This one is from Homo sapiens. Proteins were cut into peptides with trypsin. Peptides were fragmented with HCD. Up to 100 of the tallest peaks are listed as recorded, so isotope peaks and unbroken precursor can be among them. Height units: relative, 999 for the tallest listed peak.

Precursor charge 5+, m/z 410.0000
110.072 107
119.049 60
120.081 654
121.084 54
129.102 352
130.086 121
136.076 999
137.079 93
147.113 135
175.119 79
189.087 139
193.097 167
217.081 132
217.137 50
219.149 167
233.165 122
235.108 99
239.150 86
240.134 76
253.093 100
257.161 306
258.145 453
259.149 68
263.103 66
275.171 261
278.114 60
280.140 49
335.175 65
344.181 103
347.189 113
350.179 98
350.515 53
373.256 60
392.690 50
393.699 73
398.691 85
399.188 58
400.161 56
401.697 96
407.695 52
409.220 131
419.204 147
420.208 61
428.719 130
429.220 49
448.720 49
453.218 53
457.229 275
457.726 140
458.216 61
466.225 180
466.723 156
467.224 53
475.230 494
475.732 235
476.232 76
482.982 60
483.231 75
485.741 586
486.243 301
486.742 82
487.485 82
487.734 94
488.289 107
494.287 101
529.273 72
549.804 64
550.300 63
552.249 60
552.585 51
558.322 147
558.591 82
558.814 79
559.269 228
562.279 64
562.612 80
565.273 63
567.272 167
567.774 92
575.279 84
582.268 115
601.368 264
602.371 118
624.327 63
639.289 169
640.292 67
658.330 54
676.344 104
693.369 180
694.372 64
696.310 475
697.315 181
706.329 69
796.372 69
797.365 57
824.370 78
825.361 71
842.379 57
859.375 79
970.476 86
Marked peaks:
- imm. Y, 136.076
- imm. F, 120.081
- y8 2+, 485.741
- y2-NH3, 258.145
- y1-H2O, 129.102
- y2-H2O, 257.161
- y8 2+ 13C, 486.243
- b8 2+, 457.229
- y2, 275.171
- y5, 693.369
- b10 2+, 567.272
- a2, 219.149
- internal-FRD, 419.204
- y1, 147.113
- y6 2+, 428.719
- y1-NH3, 130.086
- internal-YFRD, 582.268
- y5 2+, 347.189
- imm. H, 110.072
- y5-NH3, 676.344
- internal-DH, 253.093
- internal-FD-CO, 235.108
- imm. Y 13C, 137.079
- b10 2+ 13C, 567.774
- y8, 970.476
- y8 2+ 13C2, 486.742
- y14 3+ 13C, 562.612
- y4-NH3, 529.273
- y2-NH3 13C, 259.149
- internal-FD, 263.103
- y14 3+, 562.279
- y5 13C, 694.372
- internal-FRD 13C, 420.208
- internal-YGG, 278.114
- internal-FDH, 400.161
- imm. F 13C, 121.084
- b8-NH3 2+, 448.720
- y6 2+ 13C, 429.220
Rank 1: VFDHKQGTYGGYFRDQK
Conf.: fairly confident
Modifications: none
Elemental formula: C93H132N26O27
Monoisotopic mass: 2044.9755 Da
Precursor error: -5.8 ppm
Cleavages seen: 8 of 16
Neutral mass: 2044.964 Da